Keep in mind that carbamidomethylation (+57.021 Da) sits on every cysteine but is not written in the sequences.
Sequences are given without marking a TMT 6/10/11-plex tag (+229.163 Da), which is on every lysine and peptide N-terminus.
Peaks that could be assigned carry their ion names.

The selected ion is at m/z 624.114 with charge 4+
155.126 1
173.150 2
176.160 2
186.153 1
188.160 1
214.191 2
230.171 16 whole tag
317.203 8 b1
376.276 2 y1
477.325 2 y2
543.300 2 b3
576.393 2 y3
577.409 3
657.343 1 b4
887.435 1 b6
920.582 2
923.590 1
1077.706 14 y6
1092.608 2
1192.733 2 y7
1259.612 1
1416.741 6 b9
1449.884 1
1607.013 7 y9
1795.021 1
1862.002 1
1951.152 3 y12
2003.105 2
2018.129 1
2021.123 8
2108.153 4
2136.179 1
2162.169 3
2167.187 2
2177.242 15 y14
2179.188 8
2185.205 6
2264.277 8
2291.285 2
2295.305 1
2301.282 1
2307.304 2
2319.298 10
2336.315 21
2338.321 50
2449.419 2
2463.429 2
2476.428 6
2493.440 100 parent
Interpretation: SPENTEGKDGSKVTK
Confidence in the match: 0.99
PTMs: only the fixed ones
Monoisotopic mass: 2492.4258 Da
Matched intensity: 53%
Bond coverage: 9 of 14
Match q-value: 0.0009
Protein's organism: Homo sapiens
Observed mass: 2492.427 Da
Order not shown by the fragments: P2-E3, T5-E6, G7-K8, G10-K12

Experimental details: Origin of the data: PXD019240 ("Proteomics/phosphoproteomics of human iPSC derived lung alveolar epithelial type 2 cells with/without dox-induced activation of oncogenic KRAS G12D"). Species: Homo sapiens. The sample: strain: iPSC line with NKX2-1 GFP and SFTPC tdTomato reporters; material: iPSC-derived alveolar epithelial type 2 cells; genotype: doxycycline-inducible KRAS G12D in AAVS1; extract: whole proteome; tmt mix: doxycycline vs vehicle. Protein cleavage by trypsin. MS/MS acquired on Q Exactive HF-X. These are deconvoluted peaks, so an ion of higher charge, the precursor included, can appear at its 1+ m/z.